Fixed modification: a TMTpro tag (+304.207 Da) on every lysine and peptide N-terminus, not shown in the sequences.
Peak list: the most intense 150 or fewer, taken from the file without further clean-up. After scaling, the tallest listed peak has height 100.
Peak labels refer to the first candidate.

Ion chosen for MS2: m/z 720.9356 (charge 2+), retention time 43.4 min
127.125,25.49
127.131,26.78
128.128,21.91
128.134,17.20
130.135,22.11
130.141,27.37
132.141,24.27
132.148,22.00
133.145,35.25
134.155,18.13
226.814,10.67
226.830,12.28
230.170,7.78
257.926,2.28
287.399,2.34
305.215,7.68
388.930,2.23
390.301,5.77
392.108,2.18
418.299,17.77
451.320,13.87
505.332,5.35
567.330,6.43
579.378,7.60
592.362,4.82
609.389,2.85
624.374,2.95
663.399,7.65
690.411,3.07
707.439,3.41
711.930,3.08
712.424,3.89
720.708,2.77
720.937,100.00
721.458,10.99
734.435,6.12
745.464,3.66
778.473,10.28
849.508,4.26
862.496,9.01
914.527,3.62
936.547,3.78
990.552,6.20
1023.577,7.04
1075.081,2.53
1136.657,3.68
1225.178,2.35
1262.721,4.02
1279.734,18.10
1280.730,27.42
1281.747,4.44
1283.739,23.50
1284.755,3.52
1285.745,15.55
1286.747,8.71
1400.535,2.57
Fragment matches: 127.125 reporter ion, 127.131 reporter ion, 128.128 reporter ion, 128.134 reporter ion, 130.135 reporter ion, 130.141 reporter ion, 132.141 reporter ion, 132.148 reporter ion, 133.145 reporter ion, 134.155 reporter ion, 305.215 whole tag, 390.301 a1, 418.299 b1, 451.320 y1, 505.332 b2, 579.378 y2, 592.362 b3, 663.399 b4, 690.411 y3-NH3, 707.439 y3, 711.930 p-H2O²⁺, 712.424 p-NH3²⁺, 720.937 p²⁺, 734.435 b5, 778.473 y4, 849.508 y5, 862.496 b6, 936.547 y6, 990.552 b7, 1023.577 y7
Putative peptide: LSSAAQQK, 99%
Modifications: only the fixed ones
Chemical formula: C50[13C]14H111N13[15N]4O19
Theoretical neutral mass: 1439.8593 Da
Explained intensity: 71%
Cleavages seen: 7 of 7
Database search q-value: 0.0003
Protein: Putative transcriptional regulator (pobR, Q6MJ67)
Location: 125-132
Precursor neutral mass: 1439.857 Da

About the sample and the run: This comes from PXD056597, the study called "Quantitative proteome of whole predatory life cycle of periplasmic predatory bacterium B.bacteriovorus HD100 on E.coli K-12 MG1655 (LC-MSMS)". The sample derives from Bdellovibrio bacteriovorus HD100. Sample details: strain: HD100 and K-12 MG1655; material: cell pellet; genotype: wild type; medium: Ca/HEPES buffer. For digestion, trypsin was used. Instrument of acquisition: Orbitrap Fusion Lumos.